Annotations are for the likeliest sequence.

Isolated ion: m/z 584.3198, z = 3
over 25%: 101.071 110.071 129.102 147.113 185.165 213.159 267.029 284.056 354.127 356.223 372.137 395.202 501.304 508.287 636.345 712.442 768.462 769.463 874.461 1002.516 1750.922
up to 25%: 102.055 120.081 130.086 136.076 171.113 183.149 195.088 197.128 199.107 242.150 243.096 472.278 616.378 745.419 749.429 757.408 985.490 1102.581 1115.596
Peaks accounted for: 147.113 y1, 616.378 y5, 745.419 y6, 874.461 y7, 1002.516 y8, 1115.596 y9, 195.088 b2, 395.202 b4, 508.287 b5, 636.345 b6, 749.429 b7, 129.102 y1-H2O, 130.086 y1-NH3, 985.490 y8-NH3, 101.071 immonium Q, 102.055 immonium E, 110.071 immonium H
ID: HGTVIQLQEEAERLK
Estimated confidence: confident, 99%
Mods: none; Molecular formula: C75H127N23O25; Calculated mass: 1749.9373 Da; Intensity explained: 41%; Bonds covered: 9 of 14; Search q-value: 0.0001; Protein: Plectin isoform X1 (plecb, A0A8M9PDC8); Residues: 3006-3020; Organism: Danio rerio; Order not fixed by the main ion series: H1-G2, T3-V4, A11-L14

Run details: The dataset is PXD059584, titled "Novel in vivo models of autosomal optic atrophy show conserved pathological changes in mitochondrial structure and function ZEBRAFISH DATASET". The biological source of the sample is Danio rerio. The sample: material: larval heads. The proteins had been digested by trypsin. The instrument used was Q Exactive. Fragment peaks have been charge-reduced to 1+ wherever their charge could be determined.